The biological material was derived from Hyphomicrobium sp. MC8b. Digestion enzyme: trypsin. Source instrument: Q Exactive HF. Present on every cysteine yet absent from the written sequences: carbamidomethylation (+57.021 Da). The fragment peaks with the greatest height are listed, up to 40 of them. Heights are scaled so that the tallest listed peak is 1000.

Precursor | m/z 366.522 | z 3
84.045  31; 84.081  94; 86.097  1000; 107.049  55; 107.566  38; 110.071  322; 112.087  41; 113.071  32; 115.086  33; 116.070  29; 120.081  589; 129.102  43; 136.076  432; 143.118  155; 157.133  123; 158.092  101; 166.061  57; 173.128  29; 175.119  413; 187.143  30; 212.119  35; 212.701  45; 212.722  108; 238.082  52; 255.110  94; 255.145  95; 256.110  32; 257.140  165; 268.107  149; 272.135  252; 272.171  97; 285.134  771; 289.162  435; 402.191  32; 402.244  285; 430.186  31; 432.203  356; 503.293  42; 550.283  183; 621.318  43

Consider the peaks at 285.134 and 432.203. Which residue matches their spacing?
Taking the difference yields 147.069, in agreement with phenylalanine (F), residue mass 147.068.

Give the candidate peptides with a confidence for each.
- FHFYTLNR (99%)

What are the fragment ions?
y1 +R 175.119
y2 +N 289.162
y3 +L 402.244
y4 +T 503.293
b2 +FH 285.134
b3 +F 432.203
y1-NH3 158.092
y2-NH3 272.135
a2 257.140
imm L/I 86.097
imm H 110.071
imm R-NH3 112.087
imm F 120.081
imm Y 136.076

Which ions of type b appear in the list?
b2 and b3.

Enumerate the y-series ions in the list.
y1, y2, y3 and y4.

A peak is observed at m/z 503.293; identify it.
m/z 503.293, ion y4, the last 4 residues (TLNR), charge 1+.